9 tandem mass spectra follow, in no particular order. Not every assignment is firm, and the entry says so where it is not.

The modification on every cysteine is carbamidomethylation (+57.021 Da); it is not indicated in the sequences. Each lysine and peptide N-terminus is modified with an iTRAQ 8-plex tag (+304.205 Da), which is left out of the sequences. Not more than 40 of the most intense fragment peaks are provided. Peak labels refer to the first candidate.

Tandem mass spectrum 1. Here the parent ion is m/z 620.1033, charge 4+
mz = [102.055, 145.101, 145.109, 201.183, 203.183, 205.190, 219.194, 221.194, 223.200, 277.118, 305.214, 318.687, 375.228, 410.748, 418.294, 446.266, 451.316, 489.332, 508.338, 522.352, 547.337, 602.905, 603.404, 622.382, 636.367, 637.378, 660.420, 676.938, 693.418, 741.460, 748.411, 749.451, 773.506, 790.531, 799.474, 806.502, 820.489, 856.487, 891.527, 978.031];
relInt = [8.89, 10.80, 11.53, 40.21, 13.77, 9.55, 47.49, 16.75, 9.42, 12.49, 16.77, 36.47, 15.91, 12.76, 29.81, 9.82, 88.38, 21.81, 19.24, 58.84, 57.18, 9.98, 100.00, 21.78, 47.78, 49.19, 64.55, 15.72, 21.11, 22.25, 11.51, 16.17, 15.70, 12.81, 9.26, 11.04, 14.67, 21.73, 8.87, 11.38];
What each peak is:
imm(E)	102.055
int(FE)	277.118
whole tag	305.214
b1	418.294
y1	451.316
y2	522.352
b2	547.337
b5++	603.404
y3	637.378
b3	660.420
b6++	676.938
b7++	741.460
y4-NH3	748.411
b4	773.506
b9++	856.487
b11++	978.031
Likeliest peptide: LELLKFEDDQDAK with an M+1 precursor
Chance of being right: 90%
Competing matches: LELLKFEDDQ(+0.98)DAK (10%)
PTMs: only the fixed ones; Calculated mass: 2475.3989 Da; Matched intensity: 57%; Measured neutral mass: 2476.384 Da (M+1 peak); Order not fixed by the main ion series: none

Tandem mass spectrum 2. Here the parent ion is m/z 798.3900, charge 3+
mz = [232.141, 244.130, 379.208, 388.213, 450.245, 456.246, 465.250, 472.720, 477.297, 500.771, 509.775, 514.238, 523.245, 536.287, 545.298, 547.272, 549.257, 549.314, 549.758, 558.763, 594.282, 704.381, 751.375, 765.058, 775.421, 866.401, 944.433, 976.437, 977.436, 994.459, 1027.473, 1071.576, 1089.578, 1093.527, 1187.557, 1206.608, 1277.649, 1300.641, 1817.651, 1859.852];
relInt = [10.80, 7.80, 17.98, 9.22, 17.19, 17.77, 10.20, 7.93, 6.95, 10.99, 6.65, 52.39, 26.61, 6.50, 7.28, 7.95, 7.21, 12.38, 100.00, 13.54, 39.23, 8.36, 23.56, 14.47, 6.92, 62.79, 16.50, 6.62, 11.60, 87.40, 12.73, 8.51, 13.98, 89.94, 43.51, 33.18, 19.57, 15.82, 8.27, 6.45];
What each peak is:
y2	232.141
int(AAT)	244.130
y3	379.208
y4	450.245
int(IVQD)	456.246
b2	477.297
y10++	547.272
y5	549.314
b5-H3PO4	704.381
y7	751.375
b6-H3PO4	775.421
y8	866.401
b7	944.433
y9-H2O	976.437
y9-NH3	977.436
y9	994.459
b8-H2O	1027.473
b10-H3PO4	1089.578
y10	1093.527
b10	1187.557
y11	1206.608
y12	1277.649
b11	1300.641
Likeliest peptide: TAAS(+79.97)SAATAAIVQDSDVAFGR
Chance of being right: 60%
Competing matches: TAASS(+79.97)AATAAIVQDSDVAFGR (35%)
Measured neutral mass: 2392.148 Da

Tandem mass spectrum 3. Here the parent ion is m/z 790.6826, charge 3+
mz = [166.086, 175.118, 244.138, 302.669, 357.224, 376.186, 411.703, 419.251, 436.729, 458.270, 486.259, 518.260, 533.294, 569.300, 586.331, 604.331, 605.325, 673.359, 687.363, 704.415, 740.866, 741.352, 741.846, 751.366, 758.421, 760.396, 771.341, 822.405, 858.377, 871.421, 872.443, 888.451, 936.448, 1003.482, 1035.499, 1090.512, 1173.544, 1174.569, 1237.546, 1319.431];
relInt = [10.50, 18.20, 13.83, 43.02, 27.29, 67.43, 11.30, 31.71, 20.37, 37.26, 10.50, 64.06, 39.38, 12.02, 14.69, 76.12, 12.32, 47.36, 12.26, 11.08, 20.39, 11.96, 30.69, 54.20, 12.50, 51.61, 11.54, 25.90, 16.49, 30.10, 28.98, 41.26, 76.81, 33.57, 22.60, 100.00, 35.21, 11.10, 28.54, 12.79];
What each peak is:
y1	175.118
y2-H3PO4	244.138
y3-H3PO4	357.224
b1	419.251
y4-H3PO4	458.270
b2	533.294
b3-H2O	586.331
b3	604.331
b3 M+1	605.325
y6-H3PO4	673.359
b4-CH4SO	687.363
b4	751.366
y7-H3PO4	760.396
y6	771.341
b5	822.405
y7	858.377
b6-CH4SO	872.443
y8-H3PO4	888.451
b6	936.448
y9-H3PO4	1003.482
b7	1035.499
y10-H3PO4	1090.512
y11-H3PO4	1237.546
Likeliest peptide: NNAM(+15.99)ANVM(+15.99)SDQSSQTLS(+79.97)R
Chance of being right: 98%
PTMs: oxidation on M4, oxidation on M8 and phosphorylation on S17; Calculated mass: 2369.0295 Da; Matched intensity: 66%; Measured neutral mass: 2369.026 Da; Order not fixed by the main ion series: M8-Q11, S13-S17

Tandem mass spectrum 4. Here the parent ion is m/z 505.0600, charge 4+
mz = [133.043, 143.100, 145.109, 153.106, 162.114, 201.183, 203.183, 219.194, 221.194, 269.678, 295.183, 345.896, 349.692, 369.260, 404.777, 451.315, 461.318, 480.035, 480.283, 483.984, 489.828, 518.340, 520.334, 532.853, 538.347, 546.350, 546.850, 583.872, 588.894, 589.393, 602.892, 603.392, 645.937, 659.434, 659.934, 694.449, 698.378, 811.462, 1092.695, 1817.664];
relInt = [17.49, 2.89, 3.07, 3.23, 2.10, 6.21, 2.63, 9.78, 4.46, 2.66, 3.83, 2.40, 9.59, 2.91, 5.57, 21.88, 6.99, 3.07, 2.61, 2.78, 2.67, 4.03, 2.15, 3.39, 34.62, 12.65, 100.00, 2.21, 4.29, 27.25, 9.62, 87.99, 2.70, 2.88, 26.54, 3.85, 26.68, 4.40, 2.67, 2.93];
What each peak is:
imm(C(cam))	133.043
y2++	269.678
y3++	349.692
b1++	369.260
b2++	404.777
y1	451.315
b3++	461.318
b4++	489.828
b5++	518.340
y2-H2O	520.334
y2	538.347
b6++	546.850
b7++	603.392
b8++	659.934
y3	698.378
y4	811.462
b6	1092.695
Likeliest peptide: KALGGGILCSK with an M+1 precursor
Chance of being right: 90%
PTMs: only the fixed ones; Calculated mass: 2015.2329 Da; Matched intensity: 75%; Measured neutral mass: 2016.211 Da (M+1 peak); Order not fixed by the main ion series: none

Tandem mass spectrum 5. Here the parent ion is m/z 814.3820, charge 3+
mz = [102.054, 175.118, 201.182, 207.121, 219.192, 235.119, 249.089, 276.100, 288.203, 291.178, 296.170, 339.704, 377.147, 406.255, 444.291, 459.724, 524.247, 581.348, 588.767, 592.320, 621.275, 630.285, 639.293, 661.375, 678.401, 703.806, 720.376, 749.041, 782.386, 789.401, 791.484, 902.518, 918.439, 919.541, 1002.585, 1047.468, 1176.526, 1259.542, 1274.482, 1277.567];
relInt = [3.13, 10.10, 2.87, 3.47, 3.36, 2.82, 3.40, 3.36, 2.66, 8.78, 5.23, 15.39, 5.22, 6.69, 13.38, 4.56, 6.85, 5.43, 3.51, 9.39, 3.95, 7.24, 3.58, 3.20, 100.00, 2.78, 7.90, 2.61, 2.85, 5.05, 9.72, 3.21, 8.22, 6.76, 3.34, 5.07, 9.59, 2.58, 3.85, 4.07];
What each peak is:
imm(E)	102.054
y1	175.118
int(PH-CO)	207.121
int(PH)	235.119
int(TM(+15.99))	249.089
int(M(+15.99)Q)	276.100
y2	288.203
y5++	291.178
y6++	339.704
int(TM(+15.99)Q)	377.147
b1	406.255
y4	444.291
y5	581.348
b3	592.320
y6-NH3	661.375
y6	678.401
b4	720.376
b5-H3PO4	789.401
y7	791.484
y8-NH3	902.518
b6-H3PO4	918.439
y8	919.541
y9-CH4SO	1002.585
b8-H3PO4	1176.526
b9-H3PO4	1277.567
Likeliest peptide: TGEQS(+79.97)EEETM(+15.99)QIPHGVLR
Chance of being right: 99%
PTMs: phosphorylation on S5 and oxidation on M10; Calculated mass: 2440.1248 Da; Matched intensity: 81%; Measured neutral mass: 2440.124 Da; Order not fixed by the main ion series: G2-E3, S5-M10, G15-V16

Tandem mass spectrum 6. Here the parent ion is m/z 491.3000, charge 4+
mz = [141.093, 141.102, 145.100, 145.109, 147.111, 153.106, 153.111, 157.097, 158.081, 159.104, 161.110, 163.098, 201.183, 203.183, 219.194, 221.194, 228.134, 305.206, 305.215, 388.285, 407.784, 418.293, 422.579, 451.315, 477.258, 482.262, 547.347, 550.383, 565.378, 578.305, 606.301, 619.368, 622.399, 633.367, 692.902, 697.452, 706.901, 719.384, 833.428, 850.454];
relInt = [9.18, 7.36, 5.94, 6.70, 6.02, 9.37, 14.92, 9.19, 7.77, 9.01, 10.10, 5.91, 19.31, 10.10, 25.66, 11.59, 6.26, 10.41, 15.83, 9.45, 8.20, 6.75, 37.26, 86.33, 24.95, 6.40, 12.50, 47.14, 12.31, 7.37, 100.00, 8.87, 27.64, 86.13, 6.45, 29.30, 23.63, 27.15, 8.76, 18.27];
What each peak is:
int(IN)	228.134
whole tag	305.215
y1	451.315
b2	477.258
int(NK)	547.347
y2	550.383
y4++	565.378
a3	578.305
b3	606.301
y5++	622.399
b6++	633.367
y3	697.452
b7++	706.901
b4	719.384
b5	833.428
Likeliest peptide: GDEINKFVK
Chance of being right: 99%
PTMs: only the fixed ones; Calculated mass: 1961.1714 Da; Matched intensity: 65%; Measured neutral mass: 1961.171 Da; Order not fixed by the main ion series: G1-D2

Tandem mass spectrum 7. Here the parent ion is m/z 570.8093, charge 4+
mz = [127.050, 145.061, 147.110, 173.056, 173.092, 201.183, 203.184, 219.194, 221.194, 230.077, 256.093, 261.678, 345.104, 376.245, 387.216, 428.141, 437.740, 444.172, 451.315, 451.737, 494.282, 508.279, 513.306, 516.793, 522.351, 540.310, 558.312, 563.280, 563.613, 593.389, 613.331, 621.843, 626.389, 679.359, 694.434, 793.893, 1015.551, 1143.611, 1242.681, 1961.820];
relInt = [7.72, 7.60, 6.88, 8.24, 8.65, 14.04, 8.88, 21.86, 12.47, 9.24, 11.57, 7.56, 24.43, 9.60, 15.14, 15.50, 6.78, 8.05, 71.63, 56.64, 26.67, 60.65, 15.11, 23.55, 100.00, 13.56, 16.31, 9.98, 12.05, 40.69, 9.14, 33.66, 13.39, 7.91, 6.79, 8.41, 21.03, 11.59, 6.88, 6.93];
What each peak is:
int(N(+0.98)G-CO)	145.061
int(N(+0.98)G)	173.056
int(TA)	173.092
int(N(+0.98)GG)	230.077
y2++	261.678
int(N(+0.98)GGD)	345.104
b1	376.245
b4++	387.216
y1	451.315
b5++	451.737
b6++	508.279
b2	513.306
y2	522.351
y3	593.389
b8-NH3++	613.331
b8++	621.843
b3	626.389
b9++	679.359
y4	694.434
b12++	793.893
b6	1015.551
b7	1143.611
b8	1242.681
Likeliest peptide: AHIM(+15.99)EIQVN(+0.98)GGDTAAK
Chance of being right: 85%
PTMs: oxidation on M4 and deamidation on N9; Calculated mass: 2279.2041 Da; Matched intensity: 71%; Measured neutral mass: 2279.208 Da; Order not fixed by the main ion series: G10-D12

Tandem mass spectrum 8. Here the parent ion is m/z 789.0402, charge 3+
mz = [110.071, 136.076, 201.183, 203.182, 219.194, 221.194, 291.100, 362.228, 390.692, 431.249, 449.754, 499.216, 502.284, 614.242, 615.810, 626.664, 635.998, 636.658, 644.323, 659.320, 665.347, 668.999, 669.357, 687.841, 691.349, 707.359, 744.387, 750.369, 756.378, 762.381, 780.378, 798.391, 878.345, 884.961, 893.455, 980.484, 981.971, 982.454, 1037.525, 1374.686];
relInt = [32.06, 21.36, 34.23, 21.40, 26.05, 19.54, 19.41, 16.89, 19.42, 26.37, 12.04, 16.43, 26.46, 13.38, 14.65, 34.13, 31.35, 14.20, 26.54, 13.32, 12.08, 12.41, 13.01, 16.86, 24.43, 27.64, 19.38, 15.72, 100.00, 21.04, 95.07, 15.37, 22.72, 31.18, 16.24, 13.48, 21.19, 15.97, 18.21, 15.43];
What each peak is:
imm(H)	110.071
imm(Y)	136.076
b1	362.228
b2-H3PO4	431.249
y4	499.216
b3-H3PO4	502.284
y5	614.242
y8++	615.810
y9++	644.323
b4-H3PO4	665.347
y10++	687.841
y11++	744.387
p-H3PO4+++	756.378
b5-H3PO4	780.378
b5	878.345
b12-H3PO4++	884.961
b6-H3PO4	893.455
b7-H3PO4	980.484
b8-H3PO4	1037.525
y10	1374.686
Likeliest peptide: GS(+79.97)AYDLSGPSKDHVDE
Chance of being right: 99%
PTMs: phosphorylation on S2; Calculated mass: 2364.1096 Da; Matched intensity: 57%; Measured neutral mass: 2364.099 Da; Order not fixed by the main ion series: S2-D5, P9-K11, H13-E16

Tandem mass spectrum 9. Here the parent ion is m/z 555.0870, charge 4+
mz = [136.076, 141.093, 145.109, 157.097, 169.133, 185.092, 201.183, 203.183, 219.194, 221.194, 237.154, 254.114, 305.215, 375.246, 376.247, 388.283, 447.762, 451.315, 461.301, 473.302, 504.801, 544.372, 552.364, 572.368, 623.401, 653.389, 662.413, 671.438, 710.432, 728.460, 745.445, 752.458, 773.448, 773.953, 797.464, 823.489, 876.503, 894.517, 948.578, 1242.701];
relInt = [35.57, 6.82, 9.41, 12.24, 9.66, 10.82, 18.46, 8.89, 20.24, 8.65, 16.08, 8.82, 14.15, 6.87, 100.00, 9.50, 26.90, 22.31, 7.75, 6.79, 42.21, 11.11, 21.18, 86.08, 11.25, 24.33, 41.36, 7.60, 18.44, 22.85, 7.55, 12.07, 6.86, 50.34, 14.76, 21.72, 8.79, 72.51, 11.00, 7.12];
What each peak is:
imm(Y)	136.076
int(VG)	157.097
int(PS)	185.092
whole tag	305.215
b1	376.247
y6++	447.762
y1	451.315
b2	473.302
a3	544.372
y2	552.364
b3	572.368
y3	623.401
int(GYK)	653.389
b7++	662.413
b4	671.438
y4	710.432
b5	728.460
y8++	745.445
int(VGYK)	752.458
y9++	773.953
y5	797.464
y10++	823.489
y6-H2O	876.503
y6	894.517
int(PVVGYK)	948.578
Likeliest peptide: APVVGYKPSSATK
Chance of being right: 99%
PTMs: only the fixed ones; Calculated mass: 2216.3297 Da; Matched intensity: 78%; Measured neutral mass: 2216.319 Da; Order not fixed by the main ion series: Y6-K7

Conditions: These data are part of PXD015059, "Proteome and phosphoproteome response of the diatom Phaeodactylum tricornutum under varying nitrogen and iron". Sample organism: Phaeodactylum tricornutum. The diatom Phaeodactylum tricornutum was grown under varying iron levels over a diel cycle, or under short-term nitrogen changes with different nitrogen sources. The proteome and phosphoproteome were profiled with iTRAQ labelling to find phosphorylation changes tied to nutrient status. The data come from LTQ Orbitrap Velos.